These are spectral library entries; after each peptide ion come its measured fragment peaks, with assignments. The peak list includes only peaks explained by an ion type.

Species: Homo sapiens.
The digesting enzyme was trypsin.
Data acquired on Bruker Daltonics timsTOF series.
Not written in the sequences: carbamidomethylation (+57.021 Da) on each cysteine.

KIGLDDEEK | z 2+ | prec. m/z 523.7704
276.1534 : 5% (y2)
387.1869 : 7% (y3-H2O)
401.1651 : 4% (int(GLDD))
405.1952 : 4% (y3)
412.2908 : 3% (b4)
514.7650 : 5% (precursor-H2O++)
515.2537 : 11% (precursor-NH3++)
520.2240 : 6% (y4)
527.3224 : 3% (b5)
625.3071 : 3% (b6-NH3)
635.2528 : 8% (y5)
743.3928 : 4% (a7)
748.3306 : 4% (y6)
771.3859 : 7% (b7)
787.3405 : 6% (y7-H2O)
805.3524 : 100% (y7)
900.4282 : 5% (b8)
918.4394 : 52% (y8)
Confidence: 99%

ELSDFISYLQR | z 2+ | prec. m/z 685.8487
350.1317 : 7% (int(SDF))
416.2589 : 15% (y3)
427.1812 : 38% (b4-H2O)
445.1935 : 6% (b4)
564.2605 : 5% (a5)
574.2487 : 15% (b5-H2O)
579.3185 : 13% (y4)
592.2523 : 7% (b5)
649.3281 : 4% (y5-NH3)
666.3538 : 100% (y5)
677.3360 : 5% (precursor-NH3++)
774.3569 : 5% (b7-H2O)
779.4342 : 53% (y6)
926.5009 : 17% (y7)
1041.5326 : 15% (y8)
1128.5656 : 47% (y9)
Confidence: 99%